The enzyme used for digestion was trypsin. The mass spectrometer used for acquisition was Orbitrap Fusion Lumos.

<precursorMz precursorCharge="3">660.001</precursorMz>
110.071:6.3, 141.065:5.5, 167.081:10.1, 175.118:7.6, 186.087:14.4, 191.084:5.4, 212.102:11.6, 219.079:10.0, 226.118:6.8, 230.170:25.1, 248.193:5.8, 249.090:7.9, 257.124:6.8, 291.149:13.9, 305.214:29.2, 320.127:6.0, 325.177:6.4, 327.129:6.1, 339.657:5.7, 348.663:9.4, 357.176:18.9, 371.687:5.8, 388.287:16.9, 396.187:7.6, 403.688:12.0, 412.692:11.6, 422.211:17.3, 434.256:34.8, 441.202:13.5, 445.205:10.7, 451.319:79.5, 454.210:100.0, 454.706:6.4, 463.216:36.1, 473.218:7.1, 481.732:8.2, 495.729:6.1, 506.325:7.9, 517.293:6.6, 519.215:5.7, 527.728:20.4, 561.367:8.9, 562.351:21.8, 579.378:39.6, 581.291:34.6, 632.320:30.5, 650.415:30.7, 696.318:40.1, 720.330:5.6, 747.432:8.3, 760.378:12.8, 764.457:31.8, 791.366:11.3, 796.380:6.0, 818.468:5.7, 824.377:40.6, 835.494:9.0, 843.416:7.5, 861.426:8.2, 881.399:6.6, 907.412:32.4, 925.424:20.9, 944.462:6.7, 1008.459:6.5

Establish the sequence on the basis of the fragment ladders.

Precursor at m/z 660.001 and 3+, hence neutral mass 1976.981 Da.

The y series goes from the C-terminus, and its starting value is water plus a proton (19.018):
y1 451.319: +432.301 = K(+304.21)
y2 579.378: +128.059 = Q
y3 650.415: +71.037 = A
y4 764.457: +114.042 = N
y5 835.494: +71.037 = A
Remaining mass between the last y ion and MH+: 1142.49 = an unassigned stretch

b series, read from the N-terminus, beginning at a proton (1.007):
b1 434.256: +433.249 = E with the terminal +304.21
b2 581.291: +147.035 = M(+15.99)
b3 696.318: +115.027 = D
b4 824.377: +128.059 = Q
b5 925.424: +101.047 = T

Between the cleavages of b 925.424 and y 835.494, by the precursor mass: 218.08 = perhaps A + M(+15.99), or M + S (order unknown)

These singly charged ions give only part of the sequence: (tmtpro)-EM(ox)DQT[218.08]ANAQK(tmtpro).

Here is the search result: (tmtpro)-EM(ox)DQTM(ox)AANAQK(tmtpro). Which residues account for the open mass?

218.08 Da is M(ox)A, whose residues add up to 218.073.
Calculated mass 1976.979 Da; observed 1976.981 Da.

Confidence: 99%
Peak identities: 451.319: y1+ | 579.378: y2+ | 650.415: y3+ | 764.457: y4+ | 835.494: y5+ | 434.256: b1+ | 581.291: b2+ | 696.318: b3+ | 824.377: b4+ | 925.424: b5+ | 561.367: y2-H2O+ | 562.351: y2-NH3+ | 747.432: y4-NH3+ | 818.468: y5-NH3+ | 517.293: b2-CH4SO+ | 632.320: b3-CH4SO+ | 760.378: b4-CH4SO+ | 861.426: b5-CH4SO+ | 907.412: b5-H2O+ | 1008.459: b6-CH4SO+ | 796.380: a4+ | 186.087: int. AN | 191.084: int. M(ox)A-CO | 219.079: int. M(ox)A | 249.090: int. TM(ox) | 257.124: int. AAN | 320.127: int. TM(ox)A | 305.214: tag ion